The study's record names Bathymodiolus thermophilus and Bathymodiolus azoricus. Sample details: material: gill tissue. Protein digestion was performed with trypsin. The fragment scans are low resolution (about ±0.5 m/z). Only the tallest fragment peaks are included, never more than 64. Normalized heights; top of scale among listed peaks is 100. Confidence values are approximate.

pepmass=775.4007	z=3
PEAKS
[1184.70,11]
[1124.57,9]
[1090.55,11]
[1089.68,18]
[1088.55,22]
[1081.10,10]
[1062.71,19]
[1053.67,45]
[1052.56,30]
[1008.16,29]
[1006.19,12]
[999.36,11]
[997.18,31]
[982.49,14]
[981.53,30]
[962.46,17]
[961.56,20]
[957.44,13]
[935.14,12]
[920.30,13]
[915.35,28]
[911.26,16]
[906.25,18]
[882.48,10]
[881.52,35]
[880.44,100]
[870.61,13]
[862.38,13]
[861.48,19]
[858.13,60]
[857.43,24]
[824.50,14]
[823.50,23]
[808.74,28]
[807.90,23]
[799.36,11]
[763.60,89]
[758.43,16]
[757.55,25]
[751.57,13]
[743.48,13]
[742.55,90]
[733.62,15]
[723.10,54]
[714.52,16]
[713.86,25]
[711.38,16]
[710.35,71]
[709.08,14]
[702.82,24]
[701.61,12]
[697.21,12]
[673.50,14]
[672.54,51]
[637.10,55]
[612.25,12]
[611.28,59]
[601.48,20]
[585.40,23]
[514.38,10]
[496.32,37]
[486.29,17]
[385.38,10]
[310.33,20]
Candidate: VTIATVDTATDLAATGLVDGEYK - near certain
Mods: none | Chemical formula: C101H166N24O38 | Calculated monoisotopic mass: 2323.1795 Da | Precursor error: +0.3 ppm | Share of listed intensity explained: 64% | Bonds covered: 15 of 22 | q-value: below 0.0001 | Precursor neutral mass: 2323.180 Da | Order not fixed by the main ion series: V1-T2, D7-D11, G20-E21, Y22-K23
Fragment annotation:
ion	m/z
y2	310.33
y4	496.32
y5	611.28
y6	710.35
y7	823.50
y8	880.44
y9	981.53
y10	1052.56
y17 2+	870.61
y18 2+	920.30
y20 2+	1006.19
y21 2+	1062.71
b4	385.38
b5	486.29
b6	585.40
b11	1088.55
b12 2+	601.48
b13 2+	637.10
b14 2+	672.54
b15 2+	723.10
b16 2+	751.57
b17 2+	807.90
b18 2+	857.43
b21 2+	1008.16
y20-H2O 2+	997.18
y21-H2O 2+	1053.67
b15-H2O 2+	713.86
b16-H2O 2+	742.55
y5 iso1	612.25
y6 iso1	711.38
y7 iso1	824.50
y8 iso1	881.52
y9 iso1	982.49